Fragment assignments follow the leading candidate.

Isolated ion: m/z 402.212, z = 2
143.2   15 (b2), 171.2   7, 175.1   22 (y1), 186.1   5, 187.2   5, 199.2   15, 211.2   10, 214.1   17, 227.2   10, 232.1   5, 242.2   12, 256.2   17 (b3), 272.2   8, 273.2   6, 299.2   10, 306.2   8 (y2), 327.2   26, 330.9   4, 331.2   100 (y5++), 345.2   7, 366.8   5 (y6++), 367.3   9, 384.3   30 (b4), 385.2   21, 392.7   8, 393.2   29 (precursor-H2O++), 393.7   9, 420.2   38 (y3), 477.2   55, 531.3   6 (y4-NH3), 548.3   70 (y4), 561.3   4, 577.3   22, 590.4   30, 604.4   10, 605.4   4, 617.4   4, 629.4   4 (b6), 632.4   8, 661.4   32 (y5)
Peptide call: AAIQNMR [99%]
PTMs: none
Explained intensity: 53%
From protein: Uncharacterized protein (AB1Y20_010973, A0AB34IP25)
Protein positions: 129-135
Precursor neutral mass: 802.409 Da
Residues the ladder does not order: none

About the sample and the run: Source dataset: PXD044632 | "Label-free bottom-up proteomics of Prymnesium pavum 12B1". Organism(s): Prymnesium parvum. Sample details: strain: 12B1; material: lyophilized cell pellet; extract: tryptic peptides (urea/SDS lysate). enzyme=trypsin. Run on Orbitrap Fusion, fragmented with CID. Fragments were measured at unit resolution, so match them within 0.5 m/z.